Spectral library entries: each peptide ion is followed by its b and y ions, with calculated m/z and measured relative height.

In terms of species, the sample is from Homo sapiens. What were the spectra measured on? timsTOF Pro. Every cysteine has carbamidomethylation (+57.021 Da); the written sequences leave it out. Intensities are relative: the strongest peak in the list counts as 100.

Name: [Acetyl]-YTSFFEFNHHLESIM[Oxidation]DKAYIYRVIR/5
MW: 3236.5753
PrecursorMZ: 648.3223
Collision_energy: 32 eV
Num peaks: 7
288.20 53 y2
353.72 57 y5++
706.44 100 y5
722.39 61 y11++
819.52 73 y6
943.51 7 y15++
1053.62 29 y8

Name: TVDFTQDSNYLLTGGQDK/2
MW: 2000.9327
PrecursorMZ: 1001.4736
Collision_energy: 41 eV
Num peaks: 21
316.15 100 b3
447.22 47 y4
463.22 54 b4
504.24 88 y5
564.27 47 b5
605.29 88 y6
692.33 87 b6
718.37 44 y7
807.35 42 b7
831.46 48 y8
994.52 48 y9
1008.43 65 b9
1108.56 27 y10
1171.49 22 b10
1195.60 91 y11
1284.57 46 b11
1310.62 12 y12
1397.66 61 b12
1438.68 12 y13
1539.73 12 y14
1686.80 24 y15

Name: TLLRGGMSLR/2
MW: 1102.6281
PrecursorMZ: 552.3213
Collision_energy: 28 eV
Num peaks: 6
328.22 29 b3
506.28 100 y4
541.35 61 b5
729.41 32 b7
776.42 13 y7
889.50 46 y8

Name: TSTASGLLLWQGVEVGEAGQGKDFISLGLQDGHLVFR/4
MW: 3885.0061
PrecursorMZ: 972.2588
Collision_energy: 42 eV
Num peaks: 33
421.26 86 y3
448.20 25 b5
486.26 100 y8++
505.23 28 b6
534.34 23 y4
571.31 60 y10++
618.31 66 b7
671.37 52 y12++
671.40 21 y5
727.91 13 y13++
728.42 33 y6
731.39 33 b8
843.45 54 y7
844.48 59 b9
923.00 54 y16++
951.52 49 y17++
971.51 22 y8
1015.54 46 y18++
1044.06 63 y19++
1141.61 72 y10
1144.10 60 y21++
1172.61 36 y22++
1222.14 52 y23++
1286.66 97 y24++
1336.20 9 y25++
1341.73 28 y12
1364.71 28 y26++
1428.74 28 y27++
1454.81 20 y13
1521.78 47 y28++
1522.29 11 b30++
1578.32 24 y29++
1634.86 9 y30++

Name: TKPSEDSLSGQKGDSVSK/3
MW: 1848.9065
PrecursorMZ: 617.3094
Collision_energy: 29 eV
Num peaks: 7
420.25 12 y4
453.24 100 y9++
718.85 58 y14++
810.89 59 y16++
858.42 30 b8
905.47 43 y9
1307.64 46 y13

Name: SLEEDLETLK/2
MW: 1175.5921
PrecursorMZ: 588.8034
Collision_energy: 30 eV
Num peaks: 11
260.20 17 y2
330.17 24 b3
361.24 39 y3
459.21 50 b4
490.29 32 y4
603.37 34 y5
718.40 45 y6
816.36 20 b7
847.44 61 y7
917.41 26 b8
976.48 100 y8

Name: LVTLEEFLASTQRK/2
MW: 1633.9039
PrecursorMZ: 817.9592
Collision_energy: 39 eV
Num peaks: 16
314.21 97 b3
427.29 52 b4
431.27 75 y3
532.32 100 y4
556.33 63 b5
619.35 89 y5
690.39 60 y6
803.47 98 y7
832.45 94 b7
945.53 83 b8
950.54 78 y8
1079.58 44 y9
1208.63 19 y10
1321.71 14 y11
1422.76 16 y12
1488.81 16 b13

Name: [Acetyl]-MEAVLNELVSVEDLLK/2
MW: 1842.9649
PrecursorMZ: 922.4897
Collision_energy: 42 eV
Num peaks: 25
174.06 4 b1
260.20 9 y2
303.10 44 b2
373.28 6 y3
374.14 100 b3
473.21 82 b4
488.31 13 y4
586.29 29 b5
617.35 26 y5
700.33 10 b6
716.42 14 y6
803.45 54 y7
829.38 36 b7
902.52 24 y8
942.46 28 b8
1015.60 16 y9
1041.53 10 b9
1128.56 3 b10
1144.65 11 y10
1227.63 1 b11
1258.69 31 y11
1356.67 2 b12
1371.77 13 y12
1470.84 6 y13
1541.88 2 y14

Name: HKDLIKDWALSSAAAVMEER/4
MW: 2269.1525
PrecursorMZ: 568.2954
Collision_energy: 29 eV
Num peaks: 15
304.16 29 y2
433.20 21 y3
494.27 36 b4
554.30 79 b9++
564.24 100 y4
607.36 49 b5
610.84 44 b10++
663.31 53 y5
734.35 40 y6
735.45 19 b6
804.43 20 b15++
805.39 8 y7
853.96 46 b16++
876.42 15 y8
1050.49 34 y10

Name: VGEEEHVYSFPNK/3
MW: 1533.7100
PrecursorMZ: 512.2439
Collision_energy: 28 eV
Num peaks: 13
261.16 49 y2
358.21 57 y3
496.25 50 y8++
505.28 52 y4
560.77 45 y9++
592.31 32 y5
625.30 44 y10++
681.28 64 b6
689.82 34 y11++
718.33 100 y12++
755.37 92 y6
854.44 33 y7
991.50 38 y8